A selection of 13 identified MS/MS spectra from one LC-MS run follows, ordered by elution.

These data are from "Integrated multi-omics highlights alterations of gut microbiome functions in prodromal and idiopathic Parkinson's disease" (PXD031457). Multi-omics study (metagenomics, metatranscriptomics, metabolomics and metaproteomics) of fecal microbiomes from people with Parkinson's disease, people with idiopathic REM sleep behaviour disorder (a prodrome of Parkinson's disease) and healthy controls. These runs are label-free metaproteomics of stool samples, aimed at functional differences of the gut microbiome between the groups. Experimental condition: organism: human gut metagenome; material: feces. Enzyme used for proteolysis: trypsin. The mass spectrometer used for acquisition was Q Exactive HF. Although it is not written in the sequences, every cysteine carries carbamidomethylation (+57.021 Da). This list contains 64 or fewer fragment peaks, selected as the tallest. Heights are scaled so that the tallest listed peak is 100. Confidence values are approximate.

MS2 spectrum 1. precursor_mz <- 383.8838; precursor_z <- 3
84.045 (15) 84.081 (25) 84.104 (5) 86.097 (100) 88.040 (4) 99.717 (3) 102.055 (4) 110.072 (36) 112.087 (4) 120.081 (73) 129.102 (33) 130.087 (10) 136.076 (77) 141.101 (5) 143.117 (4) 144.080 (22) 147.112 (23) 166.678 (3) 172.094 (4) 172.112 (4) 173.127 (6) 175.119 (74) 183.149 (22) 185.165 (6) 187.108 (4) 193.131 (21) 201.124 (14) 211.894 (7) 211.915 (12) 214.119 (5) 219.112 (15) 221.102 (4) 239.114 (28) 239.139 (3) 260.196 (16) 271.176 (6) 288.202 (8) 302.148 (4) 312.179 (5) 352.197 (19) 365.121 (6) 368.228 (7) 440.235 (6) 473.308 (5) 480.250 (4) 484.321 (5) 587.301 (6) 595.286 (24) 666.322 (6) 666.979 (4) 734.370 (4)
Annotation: 175.119 = y1+ | 288.202 = y2+ | 193.131 = y3++ | 484.321 = y4+ | 239.114 = b2+ | 352.197 = b3+ | 480.250 = b4+ | 595.286 = b5+ | 666.322 = b6+ | 271.176 = y2-NH3+ | 368.228 = y3-NH3+ | 221.102 = b2-H2O+ | 84.045 = immonium Q-NH3 | 86.097 = immonium L/I | 88.040 = immonium D | 110.072 = immonium H | 112.087 = immonium R-NH3
Best match: THLQDAVPIR
Est. probability: 99%
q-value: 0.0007; Observed mass: 1148.630 Da; Residues whose order the peaks leave open: T1-H2

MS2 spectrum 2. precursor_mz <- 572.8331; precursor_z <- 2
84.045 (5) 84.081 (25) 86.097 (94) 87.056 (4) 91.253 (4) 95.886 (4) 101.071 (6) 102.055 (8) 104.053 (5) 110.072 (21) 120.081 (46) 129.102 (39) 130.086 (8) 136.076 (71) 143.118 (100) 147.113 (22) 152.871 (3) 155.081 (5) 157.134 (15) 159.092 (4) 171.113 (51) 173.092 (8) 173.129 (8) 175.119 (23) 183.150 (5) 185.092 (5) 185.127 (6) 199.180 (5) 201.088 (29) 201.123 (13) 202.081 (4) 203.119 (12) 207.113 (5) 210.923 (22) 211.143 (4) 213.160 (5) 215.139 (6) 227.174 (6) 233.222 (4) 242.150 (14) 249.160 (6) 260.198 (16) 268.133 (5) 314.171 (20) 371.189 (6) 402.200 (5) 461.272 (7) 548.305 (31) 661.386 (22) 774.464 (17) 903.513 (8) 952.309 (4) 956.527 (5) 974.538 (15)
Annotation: 147.113 = y1+ | 260.198 = y2+ | 461.272 = y4+ | 548.305 = y5+ | 661.386 = y6+ | 774.464 = y7+ | 903.513 = y8+ | 974.538 = y9+ | 171.113 = b2+ | 242.150 = b3+ | 371.189 = b4+ | 129.102 = y1-H2O+ | 130.086 = y1-NH3+ | 956.527 = y9-H2O+ | 143.118 = a2+ | 173.092 = AE-CO internal | 173.129 = IS-CO internal | 199.180 = LI-CO internal | 201.088 = AE internal | 201.123 = IS internal | 202.081 = SN internal | 227.174 = LI internal | 314.171 = AEL internal | 402.200 = ISSN internal | 84.045 = immonium E-H2O | 84.081 = immonium K-NH3 | 86.097 = immonium L/I | 87.056 = immonium N | 102.055 = immonium E
Best match: AVAELISSNLK
Est. probability: 99%
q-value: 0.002; Observed mass: 1143.652 Da; Residues whose order the peaks leave open: A1-V2, S8-N9

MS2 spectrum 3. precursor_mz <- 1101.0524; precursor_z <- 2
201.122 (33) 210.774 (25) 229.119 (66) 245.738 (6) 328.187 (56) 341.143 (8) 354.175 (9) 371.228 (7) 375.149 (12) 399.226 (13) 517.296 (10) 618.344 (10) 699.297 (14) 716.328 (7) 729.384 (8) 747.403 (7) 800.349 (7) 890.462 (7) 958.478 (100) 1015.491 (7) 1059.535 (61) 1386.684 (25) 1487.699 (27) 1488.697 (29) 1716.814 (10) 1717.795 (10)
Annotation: 517.296 = y4+ | 618.344 = y5+ | 958.478 = y8+ | 1059.535 = y9+ | 1386.684 = y12+ | 229.119 = b2+ | 328.187 = b3+ | 399.226 = b4+ | 371.228 = y3-NH3+ | 729.384 = y6-NH3+ | 201.122 = a2+ | 341.143 = PDQ internal | 375.149 = ASTD internal | 699.297 = PDQTEQ internal
Best match: DLVASTDINNVTPDQTEQLK
Est. probability: 90%
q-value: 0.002; Observed mass: 2200.090 Da; Residues whose order the peaks leave open: D1-L2, S5-I8, N9-V11, P13-Q15, E17-K20

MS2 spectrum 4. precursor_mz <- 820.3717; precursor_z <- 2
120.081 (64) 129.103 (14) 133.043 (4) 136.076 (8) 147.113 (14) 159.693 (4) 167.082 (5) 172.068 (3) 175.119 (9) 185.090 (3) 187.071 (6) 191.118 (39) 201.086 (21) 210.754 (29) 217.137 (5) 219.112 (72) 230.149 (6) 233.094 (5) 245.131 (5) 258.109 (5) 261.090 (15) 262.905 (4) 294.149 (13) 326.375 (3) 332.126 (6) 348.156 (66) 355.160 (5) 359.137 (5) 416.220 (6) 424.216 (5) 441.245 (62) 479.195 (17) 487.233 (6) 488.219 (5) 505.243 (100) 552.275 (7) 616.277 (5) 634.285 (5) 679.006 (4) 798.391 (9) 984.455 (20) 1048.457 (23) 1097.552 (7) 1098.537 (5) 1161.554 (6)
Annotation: 147.113 = y1+ | 294.149 = y2+ | 505.243 = y4+ | 634.285 = y5+ | 1048.457 = y9+ | 1161.554 = y10+ | 219.112 = b2+ | 348.156 = b3+ | 479.195 = b4+ | 129.103 = y1-H2O+ | 230.149 = y2-CH4SO+ | 441.245 = y4-CH4SO+ | 487.233 = y4-H2O+ | 488.219 = y4-NH3+ | 616.277 = y5-H2O+ | 984.455 = y9-CH4SO+ | 1097.552 = y10-CH4SO+ | 191.118 = a2+ | 187.071 = GE internal | 201.086 = AE internal | 217.137 = ML-CO internal | 233.094 = EM-CO internal | 245.131 = ML internal | 261.090 = EM internal | 332.126 = AEM internal | 359.137 = PNM[+15.9949] internal | 120.081 = immonium F
Best match: FAEMLGEDLEPNM[+15.9949]K
Est. probability: 99%
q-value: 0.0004; Observed mass: 1638.729 Da; Residues whose order the peaks leave open: F1-A2, G6-L9, P11-N12

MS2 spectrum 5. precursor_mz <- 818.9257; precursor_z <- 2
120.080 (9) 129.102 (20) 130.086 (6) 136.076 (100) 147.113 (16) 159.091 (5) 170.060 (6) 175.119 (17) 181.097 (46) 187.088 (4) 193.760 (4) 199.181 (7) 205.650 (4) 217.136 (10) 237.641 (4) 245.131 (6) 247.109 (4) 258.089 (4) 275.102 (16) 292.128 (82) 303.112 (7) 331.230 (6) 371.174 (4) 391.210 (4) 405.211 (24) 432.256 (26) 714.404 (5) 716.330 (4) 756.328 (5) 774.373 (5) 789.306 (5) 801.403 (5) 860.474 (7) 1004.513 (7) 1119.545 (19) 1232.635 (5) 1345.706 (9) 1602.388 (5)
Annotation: 147.113 = y1+ | 331.230 = y3+ | 1004.513 = y9+ | 1119.545 = y10+ | 1232.635 = y11+ | 1345.706 = y12+ | 292.128 = b2+ | 405.211 = b3+ | 129.102 = y1-H2O+ | 130.086 = y1-NH3+ | 275.102 = b2-NH3+ | 136.076 = immonium Y
Best match: YQLIDSQTEEVLAK
Est. probability: 90%
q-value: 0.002; Observed mass: 1635.837 Da; Residues whose order the peaks leave open: Y1-Q2, S6-V11, L12-A13

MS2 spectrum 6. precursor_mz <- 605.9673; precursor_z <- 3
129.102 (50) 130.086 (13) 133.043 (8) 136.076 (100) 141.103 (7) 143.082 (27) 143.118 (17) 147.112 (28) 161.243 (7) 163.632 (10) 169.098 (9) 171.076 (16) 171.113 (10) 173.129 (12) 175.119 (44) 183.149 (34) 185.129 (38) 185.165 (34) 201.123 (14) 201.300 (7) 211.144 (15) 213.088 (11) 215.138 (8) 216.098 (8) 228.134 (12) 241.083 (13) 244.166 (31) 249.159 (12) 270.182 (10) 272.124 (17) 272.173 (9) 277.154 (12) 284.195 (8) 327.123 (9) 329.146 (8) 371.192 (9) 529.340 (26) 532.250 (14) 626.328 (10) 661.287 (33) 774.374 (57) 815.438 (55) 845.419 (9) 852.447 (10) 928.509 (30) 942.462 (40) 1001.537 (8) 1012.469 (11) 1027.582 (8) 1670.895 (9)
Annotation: 175.119 = y1+ | 532.250 = y4+ | 661.287 = y5+ | 774.374 = y6+ | 845.419 = y7+ | 942.462 = y8+ | 143.082 = b2+ | 272.124 = b3+ | 371.192 = b4+
Best match: AAEVIEFNPALEENNR
Est. probability: 99%
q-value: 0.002; Observed mass: 1814.880 Da; Residues whose order the peaks leave open: I5-N8, E13-N15

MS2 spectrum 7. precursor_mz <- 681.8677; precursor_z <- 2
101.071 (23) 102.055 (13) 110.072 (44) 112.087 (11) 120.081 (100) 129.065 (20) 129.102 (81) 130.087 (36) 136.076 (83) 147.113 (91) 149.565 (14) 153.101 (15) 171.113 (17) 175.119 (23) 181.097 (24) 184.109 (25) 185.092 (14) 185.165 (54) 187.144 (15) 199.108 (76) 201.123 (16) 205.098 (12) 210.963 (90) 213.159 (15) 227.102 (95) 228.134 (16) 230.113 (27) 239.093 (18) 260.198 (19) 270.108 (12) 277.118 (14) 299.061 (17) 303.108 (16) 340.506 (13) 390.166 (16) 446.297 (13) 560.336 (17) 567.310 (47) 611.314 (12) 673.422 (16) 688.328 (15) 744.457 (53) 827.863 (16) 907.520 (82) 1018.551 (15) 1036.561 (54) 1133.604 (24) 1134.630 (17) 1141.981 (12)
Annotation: 147.113 = y1+ | 260.198 = y2+ | 446.297 = y4+ | 560.336 = y5+ | 673.422 = y6+ | 744.457 = y7+ | 907.520 = y8+ | 1036.561 = y9+ | 1133.604 = y10+ | 567.310 = y10++ | 129.065 = b2+ | 230.113 = b3+ | 129.102 = y1-H2O+ | 130.087 = y1-NH3+ | 1018.551 = y9-H2O+ | 101.071 = a2+ | 390.166 = PEY internal | 688.328 = PEYALN internal | 102.055 = immonium E | 136.076 = immonium Y
Best match: GATPEYALNSVLK
Est. probability: 99%
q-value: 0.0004; Observed mass: 1361.721 Da; Residues whose order the peaks leave open: G1-A2, S10-V11

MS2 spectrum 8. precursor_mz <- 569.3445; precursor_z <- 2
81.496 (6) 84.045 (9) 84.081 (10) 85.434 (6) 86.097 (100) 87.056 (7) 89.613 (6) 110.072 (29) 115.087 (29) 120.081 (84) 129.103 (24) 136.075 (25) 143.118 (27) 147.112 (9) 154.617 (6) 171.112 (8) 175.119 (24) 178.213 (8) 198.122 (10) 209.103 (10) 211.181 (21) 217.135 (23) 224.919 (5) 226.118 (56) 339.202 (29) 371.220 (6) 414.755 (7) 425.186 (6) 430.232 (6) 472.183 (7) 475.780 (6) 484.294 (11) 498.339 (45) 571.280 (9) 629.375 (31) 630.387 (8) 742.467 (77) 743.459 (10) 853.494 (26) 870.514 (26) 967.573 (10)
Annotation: 175.119 = y1+ | 498.339 = y4+ | 629.375 = y5+ | 742.467 = y6+ | 870.514 = y7+ | 967.573 = y8+ | 484.294 = y8++ | 171.112 = b2+ | 853.494 = y7-NH3+ | 475.780 = y8-NH3++ | 143.118 = a2+ | 198.122 = PQ-CO internal | 226.118 = PQ internal | 339.202 = PQL internal | 84.045 = immonium Q-NH3 | 86.097 = immonium L/I
Best match: AVPQLMPIIR
Est. probability: 99%
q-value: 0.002; Observed mass: 1136.674 Da; Residues whose order the peaks leave open: A1-V2, P7-I9

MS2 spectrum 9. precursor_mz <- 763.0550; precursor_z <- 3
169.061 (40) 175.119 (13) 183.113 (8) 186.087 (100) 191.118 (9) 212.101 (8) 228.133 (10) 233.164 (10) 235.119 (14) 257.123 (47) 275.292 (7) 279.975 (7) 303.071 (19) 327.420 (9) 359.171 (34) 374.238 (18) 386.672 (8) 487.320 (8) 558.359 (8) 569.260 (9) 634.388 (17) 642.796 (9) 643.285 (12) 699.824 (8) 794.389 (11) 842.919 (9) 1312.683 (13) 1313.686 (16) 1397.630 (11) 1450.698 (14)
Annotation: 374.238 = y3+ | 634.388 = y5+ | 1312.683 = y11+ | 186.087 = b2+ | 257.123 = b3+ | 169.061 = b2-NH3+ | 228.133 = NI internal | 235.119 = PH internal | 1313.686 = y11+ M+1
Best match: ANAFLSPHHYDSEAILFNIK
Est. probability: 90%
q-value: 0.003; Observed mass: 2286.143 Da; Residues whose order the peaks leave open: A1-N2, F4-H9, Y10-I15, L16-F17, N18-K20

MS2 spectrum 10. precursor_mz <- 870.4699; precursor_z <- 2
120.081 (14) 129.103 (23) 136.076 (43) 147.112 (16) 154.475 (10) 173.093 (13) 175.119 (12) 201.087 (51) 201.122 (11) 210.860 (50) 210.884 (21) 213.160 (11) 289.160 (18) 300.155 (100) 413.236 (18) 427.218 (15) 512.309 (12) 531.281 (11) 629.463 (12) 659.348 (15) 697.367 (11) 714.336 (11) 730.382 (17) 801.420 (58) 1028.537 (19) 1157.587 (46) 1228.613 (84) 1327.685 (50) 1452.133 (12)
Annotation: 175.119 = y1+ | 289.160 = y2+ | 531.281 = y4+ | 659.348 = y5+ | 730.382 = y6+ | 801.420 = y7+ | 1028.537 = y9+ | 1157.587 = y10+ | 1228.613 = y11+ | 1327.685 = y12+ | 201.087 = b2+ | 300.155 = b3+ | 413.236 = b4+ | 512.309 = b5+ | 173.093 = a2+ | 213.160 = VL internal
Best match: EAVLVAENIAAQLENR
Est. probability: 99%
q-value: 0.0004; Observed mass: 1738.925 Da; Residues whose order the peaks leave open: E1-A2, N8-I9, L13-E14

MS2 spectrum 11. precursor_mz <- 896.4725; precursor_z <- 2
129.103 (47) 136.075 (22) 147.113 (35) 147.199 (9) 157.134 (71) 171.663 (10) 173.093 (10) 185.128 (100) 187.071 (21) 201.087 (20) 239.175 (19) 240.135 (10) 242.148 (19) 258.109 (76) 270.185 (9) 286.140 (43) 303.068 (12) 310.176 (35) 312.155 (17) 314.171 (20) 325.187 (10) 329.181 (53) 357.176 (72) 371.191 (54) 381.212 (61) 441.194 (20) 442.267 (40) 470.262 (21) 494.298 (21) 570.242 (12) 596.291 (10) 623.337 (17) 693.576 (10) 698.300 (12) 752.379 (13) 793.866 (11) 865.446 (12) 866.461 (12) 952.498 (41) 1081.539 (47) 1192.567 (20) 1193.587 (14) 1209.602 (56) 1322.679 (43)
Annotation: 147.113 = y1+ | 310.176 = y2+ | 381.212 = y3+ | 494.298 = y4+ | 623.337 = y5+ | 752.379 = y6+ | 952.498 = y8+ | 1081.539 = y9+ | 1209.602 = y10+ | 1322.679 = y11+ | 185.128 = b2+ | 314.171 = b3+ | 371.191 = b4+ | 470.262 = b5+ | 129.103 = y1-H2O+ | 1192.567 = y10-NH3+ | 596.291 = y10-H2O++ | 157.134 = a2+ | 442.267 = a5+ | 173.093 = AE-CO internal | 187.071 = EG internal | 201.087 = AE internal | 242.148 = LQ internal | 258.109 = QE internal | 286.140 = EGV internal | 357.176 = AEGV internal | 136.075 = immonium Y
Best match: IAEGVLQESLEEIAYK
Est. probability: 99%
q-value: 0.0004; Observed mass: 1790.930 Da; Residues whose order the peaks leave open: I1-A2, S9-L10

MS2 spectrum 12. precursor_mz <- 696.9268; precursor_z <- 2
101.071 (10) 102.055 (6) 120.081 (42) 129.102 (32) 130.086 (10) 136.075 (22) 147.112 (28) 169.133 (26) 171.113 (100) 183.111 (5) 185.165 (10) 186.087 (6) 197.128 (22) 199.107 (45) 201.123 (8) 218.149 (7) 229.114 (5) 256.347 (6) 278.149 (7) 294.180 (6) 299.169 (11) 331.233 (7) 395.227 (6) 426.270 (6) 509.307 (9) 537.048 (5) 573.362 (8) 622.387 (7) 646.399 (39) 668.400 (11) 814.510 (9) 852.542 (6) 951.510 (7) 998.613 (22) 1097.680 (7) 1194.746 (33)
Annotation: 147.112 = y1+ | 218.149 = y2+ | 331.233 = y3+ | 573.362 = y5+ | 814.510 = y7+ | 998.613 = y9+ | 1097.680 = y10+ | 1194.746 = y11+ | 646.399 = y12++ | 199.107 = b2+ | 395.227 = b4+ | 129.102 = y1-H2O+ | 130.086 = y1-NH3+ | 201.123 = y2-NH3+ | 278.149 = b3-H2O+ | 171.113 = a2+ | 169.133 = PV-CO internal | 197.128 = PV internal | 294.180 = PPV internal | 426.270 = AIQL internal | 509.307 = PVAIQ internal | 622.387 = PVAIQL internal | 101.071 = immonium Q | 102.055 = immonium E
Best match: TPPVAIQLLELAK
Est. probability: 99%
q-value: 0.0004; Observed mass: 1391.839 Da; Residues whose order the peaks leave open: A5-I6, Q7-L8, L9-E10

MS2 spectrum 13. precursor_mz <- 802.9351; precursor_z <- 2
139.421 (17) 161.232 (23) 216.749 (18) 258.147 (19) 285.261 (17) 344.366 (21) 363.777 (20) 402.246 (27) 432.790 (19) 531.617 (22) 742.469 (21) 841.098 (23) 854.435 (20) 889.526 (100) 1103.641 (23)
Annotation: 402.246 = y4+ | 742.469 = y7+ | 889.526 = y8+ | 1103.641 = y10+ | 258.147 = b3+
Best match: GTVEDTIFQLVGGIR
Est. probability: 90%
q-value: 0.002; Observed mass: 1603.856 Da; Residues whose order the peaks leave open: G1-V3, E4-D5, T6-I7, Q9-V11, G12-R15